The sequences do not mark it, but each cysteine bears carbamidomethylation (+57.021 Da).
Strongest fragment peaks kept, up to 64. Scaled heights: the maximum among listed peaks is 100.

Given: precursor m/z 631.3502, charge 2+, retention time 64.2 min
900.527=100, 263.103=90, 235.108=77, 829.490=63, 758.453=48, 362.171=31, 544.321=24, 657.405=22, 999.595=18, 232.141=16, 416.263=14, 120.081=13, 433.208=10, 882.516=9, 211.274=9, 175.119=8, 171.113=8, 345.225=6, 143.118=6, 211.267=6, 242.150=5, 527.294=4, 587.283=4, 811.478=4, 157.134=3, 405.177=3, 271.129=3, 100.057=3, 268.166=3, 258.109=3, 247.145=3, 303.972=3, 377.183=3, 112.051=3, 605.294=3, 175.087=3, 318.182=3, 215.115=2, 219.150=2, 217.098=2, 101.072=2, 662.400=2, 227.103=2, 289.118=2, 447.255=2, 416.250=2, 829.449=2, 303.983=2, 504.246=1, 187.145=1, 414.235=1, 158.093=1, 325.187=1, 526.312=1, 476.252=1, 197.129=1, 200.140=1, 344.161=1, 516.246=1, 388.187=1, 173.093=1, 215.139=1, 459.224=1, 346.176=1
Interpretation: DFVAATIQAIGR
Posterior probability: 0.99
Runners-up: n/a
Modifications: none | Error: +2.5 ppm | Share of listed intensity explained: 90% | Bond coverage: 10 of 11 | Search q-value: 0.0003 | Protein match: AP-3 complex subunit beta-2 (Ap3b2, Q9JME5) | Species: Mus musculus | Precursor neutral mass: 1260.686 Da
Ions assigned:
- 175.119: y1
- 232.141: y2
- 345.225: y3
- 416.263: y4
- 544.321: y5
- 657.405: y6
- 758.453: y7
- 829.490: y8
- 900.527: y9
- 999.595: y10
- 263.103: b2
- 362.171: b3
- 433.208: b4
- 504.246: b5
- 605.294: b6
- 158.093: y1-NH3
- 215.115: y2-NH3
- 527.294: y5-NH3
- 811.478: y8-H2O
- 882.516: y9-H2O
- 344.161: b3-H2O
- 587.283: b6-H2O
- 235.108: a2
- 476.252: a5
- 143.118: internal VA-CO
- 171.113: internal VA
- 173.093: internal AT
- 187.145: internal TI-CO
- 197.129: internal TI-H2O
- 215.139: internal TI
- 219.150: internal FV-CO
- 242.150: internal IQ
- 247.145: internal FV
- 318.182: internal FVA
- 414.235: internal ATIQ
- 101.072: immonium Q
- 120.081: immonium F

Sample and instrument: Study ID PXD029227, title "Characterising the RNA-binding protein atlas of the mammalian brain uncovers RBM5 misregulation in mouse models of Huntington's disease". Origin (species): Mus musculus. Recorded for this sample: material: brain hemisphere dissociated cells; genotype: wild type (R6/2 littermate); treatment: UV cross-linked (254 nm); extract: oligo(dT) pull-down of RNA-bound peptides; method: Q Exactive HF, C18 nanoLC, DDA. Enzyme: trypsin. The fragments were produced by HCD.